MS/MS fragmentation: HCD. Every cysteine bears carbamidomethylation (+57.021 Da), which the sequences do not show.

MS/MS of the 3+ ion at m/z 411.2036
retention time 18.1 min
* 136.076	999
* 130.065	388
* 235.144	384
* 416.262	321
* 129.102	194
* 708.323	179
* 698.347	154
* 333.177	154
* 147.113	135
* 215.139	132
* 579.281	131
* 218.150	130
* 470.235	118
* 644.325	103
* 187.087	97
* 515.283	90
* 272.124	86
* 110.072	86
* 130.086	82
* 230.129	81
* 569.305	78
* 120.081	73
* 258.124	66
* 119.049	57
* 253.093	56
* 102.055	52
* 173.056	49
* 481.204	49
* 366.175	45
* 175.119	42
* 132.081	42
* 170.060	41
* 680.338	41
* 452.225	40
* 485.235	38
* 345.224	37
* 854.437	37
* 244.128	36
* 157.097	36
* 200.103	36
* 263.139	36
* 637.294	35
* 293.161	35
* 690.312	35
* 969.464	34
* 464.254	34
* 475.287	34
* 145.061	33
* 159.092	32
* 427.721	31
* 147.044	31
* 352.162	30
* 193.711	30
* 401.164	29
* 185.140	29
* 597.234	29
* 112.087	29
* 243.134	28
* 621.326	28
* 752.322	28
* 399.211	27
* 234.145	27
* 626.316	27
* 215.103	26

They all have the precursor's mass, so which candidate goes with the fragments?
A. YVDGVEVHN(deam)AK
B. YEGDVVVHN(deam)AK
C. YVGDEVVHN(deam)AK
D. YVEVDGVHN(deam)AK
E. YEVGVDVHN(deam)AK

The answer is A. The counts of b and y ions that match are 12 for A, 5 for B, 9 for C, 9 for D and 5 for E.

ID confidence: 99%
Assigned peaks: [(102.055, "imm(E)"), (110.072, "imm(H)"), (129.102, "y1-H2O"), (130.086, "y1-NH3"), (136.076, "imm(Y)"), (145.061, "DG-CO internal"), (147.113, "y1"), (157.097, "GV internal"), (173.056, "DG internal"), (215.103, "VD internal"), (218.150, "y2"), (235.144, "a2"), (253.093, "HN(deam) internal"), (263.139, "b2"), (272.124, "VDG internal"), (333.177, "y3"), (352.162, "VHN(deam) internal"), (366.175, "EVH internal"), (399.211, "y7(2+)"), (401.164, "DGVE internal"), (427.721, "y8(2+)"), (452.225, "y4-H2O"), (470.235, "y4"), (481.204, "EVHN(deam) internal"), (485.235, "y9(2+)"), (569.305, "y5"), (680.338, "y6-H2O"), (698.347, "y6"), (854.437, "y8"), (969.464, "y9")]